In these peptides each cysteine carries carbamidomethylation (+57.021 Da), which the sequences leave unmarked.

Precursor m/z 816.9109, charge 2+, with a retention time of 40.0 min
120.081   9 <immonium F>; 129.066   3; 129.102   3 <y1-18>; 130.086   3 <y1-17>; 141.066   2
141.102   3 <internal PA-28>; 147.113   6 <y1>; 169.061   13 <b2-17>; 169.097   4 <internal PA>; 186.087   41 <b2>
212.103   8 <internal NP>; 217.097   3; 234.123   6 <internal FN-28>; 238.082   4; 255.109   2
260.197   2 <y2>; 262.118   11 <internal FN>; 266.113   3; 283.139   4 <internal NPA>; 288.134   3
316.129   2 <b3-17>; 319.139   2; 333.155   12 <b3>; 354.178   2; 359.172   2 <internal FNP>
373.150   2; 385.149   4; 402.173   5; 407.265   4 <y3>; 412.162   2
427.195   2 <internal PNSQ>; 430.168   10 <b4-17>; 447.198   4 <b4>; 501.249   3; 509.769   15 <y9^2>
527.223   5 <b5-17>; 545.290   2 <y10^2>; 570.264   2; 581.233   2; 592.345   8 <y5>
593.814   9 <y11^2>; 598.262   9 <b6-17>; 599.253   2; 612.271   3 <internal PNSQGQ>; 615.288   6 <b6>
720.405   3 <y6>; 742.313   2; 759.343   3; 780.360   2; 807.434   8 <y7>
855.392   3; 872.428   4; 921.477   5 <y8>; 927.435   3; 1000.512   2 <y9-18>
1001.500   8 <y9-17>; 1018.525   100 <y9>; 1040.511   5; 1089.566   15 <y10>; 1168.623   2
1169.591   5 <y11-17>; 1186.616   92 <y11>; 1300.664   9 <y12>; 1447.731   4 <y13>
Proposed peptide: GQFNPAPNSQGQFIK (confident)
Mods: none
Precursor error: +1.0 ppm
Share of listed intensity explained: 87%
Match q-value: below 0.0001
Protein's organism: Sordaria macrospora
Observed mass: 1631.807 Da
Residues whose order the peaks leave open: G1-Q2, G11-Q12

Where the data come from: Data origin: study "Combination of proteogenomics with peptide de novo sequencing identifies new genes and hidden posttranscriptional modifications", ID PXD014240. Organism: Sordaria macrospora. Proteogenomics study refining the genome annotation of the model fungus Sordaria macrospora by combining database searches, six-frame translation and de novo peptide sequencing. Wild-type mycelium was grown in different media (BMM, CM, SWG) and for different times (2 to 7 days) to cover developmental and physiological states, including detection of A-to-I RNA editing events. Conditions of this sample: strain: R19027 (wild type); genotype: wild type; genome: PRJNA391581; material: mycelium; time: 7 days; medium: BMM liquid medium; method: trypsin digestion, pH 8. Digested with trypsin.